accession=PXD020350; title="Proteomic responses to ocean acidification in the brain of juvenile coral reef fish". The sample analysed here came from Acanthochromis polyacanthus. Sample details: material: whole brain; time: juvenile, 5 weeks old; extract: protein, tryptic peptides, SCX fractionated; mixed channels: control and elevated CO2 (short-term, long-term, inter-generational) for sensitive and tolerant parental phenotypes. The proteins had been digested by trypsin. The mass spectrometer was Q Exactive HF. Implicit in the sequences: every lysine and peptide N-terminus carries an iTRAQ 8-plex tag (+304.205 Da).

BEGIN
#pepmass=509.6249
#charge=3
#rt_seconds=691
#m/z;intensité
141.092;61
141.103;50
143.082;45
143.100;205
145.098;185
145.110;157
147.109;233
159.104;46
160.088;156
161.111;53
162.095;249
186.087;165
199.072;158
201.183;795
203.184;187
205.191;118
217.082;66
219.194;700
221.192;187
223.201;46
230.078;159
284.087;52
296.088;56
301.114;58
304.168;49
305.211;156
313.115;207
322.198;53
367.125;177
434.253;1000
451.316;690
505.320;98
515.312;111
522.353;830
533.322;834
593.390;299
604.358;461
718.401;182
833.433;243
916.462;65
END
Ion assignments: 451.316 = y1+ | 522.353 = y2+ | 593.390 = y3+ | 434.253 = b1+ | 533.322 = b2+ | 604.358 = b3+ | 718.401 = b4+ | 833.433 = b5+ | 515.312 = b2-H2O+ | 916.462 = b6-H2O+ | 143.082 = internal-AA | 186.087 = internal-AN | 199.072 = internal-DT-H2O | 217.082 = internal-DT | 230.078 = internal-ND | 301.114 = internal-AND | 305.211 = tag ion
Peptide: EVANDTAAK - high
Monoisotopic mass: 1525.8561 Da
Backbone bonds with an ion: 8 of 8
Precursor neutral mass: 1525.853 Da